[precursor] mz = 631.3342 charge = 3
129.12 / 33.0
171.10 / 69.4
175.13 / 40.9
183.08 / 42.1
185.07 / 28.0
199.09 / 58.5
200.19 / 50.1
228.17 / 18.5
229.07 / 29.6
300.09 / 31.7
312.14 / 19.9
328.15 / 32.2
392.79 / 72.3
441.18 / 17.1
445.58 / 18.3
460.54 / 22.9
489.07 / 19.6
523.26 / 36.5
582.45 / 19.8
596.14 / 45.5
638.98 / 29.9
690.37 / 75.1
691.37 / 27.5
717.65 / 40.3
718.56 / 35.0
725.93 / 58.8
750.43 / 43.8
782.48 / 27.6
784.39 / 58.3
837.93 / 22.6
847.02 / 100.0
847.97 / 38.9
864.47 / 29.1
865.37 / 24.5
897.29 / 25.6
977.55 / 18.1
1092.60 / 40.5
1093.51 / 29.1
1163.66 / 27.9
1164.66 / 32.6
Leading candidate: QVTESALADLNNIGKYR [99%]
Mods: none; Elemental formula: C81H134N24O28; Calculated mass: 1890.9799 Da; Precursor mass error: +0.4 ppm; Explained intensity: 31%; Backbone bonds with an ion: 11 of 16; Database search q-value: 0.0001; Protein: Cytosol aminopeptidase (lap3.L, A0A974I2Y8); Position in protein: 440-456; Taxon: Xenopus laevis; Order not fixed by the main ion series: Q1-V2, S5-A6, N12-I13, G14-Y16
What each peak is:
| m/z | ion |
|---|---|
| 175.13 | y1 |
| 523.26 | y4 |
| 750.43 | y6 |
| 864.47 | y7 |
| 977.55 | y8 |
| 489.07 | y8 2+ |
| 1092.60 | y9 |
| 1163.66 | y10 |
| 582.45 | y10 2+ |
| 638.98 | y11 2+ |
| 717.65 | y13 2+ |
| 782.48 | y14 2+ |
| 228.17 | b2 |
| 312.14 | b3-NH3 |
| 441.18 | b4-NH3 |
| 1093.51 | y9 isotope |

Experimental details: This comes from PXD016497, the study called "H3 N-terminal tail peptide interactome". Source organism: Xenopus laevis. The sample: material: egg extract; extract: biotinylated H3.3 N-terminal tail peptide pull-down, streptavidin beads. The digest was prepared with trypsin. Fragmentation: HCD; instrument: Orbitrap Fusion. Fragment masses are of low resolution, good to about 0.5 m/z.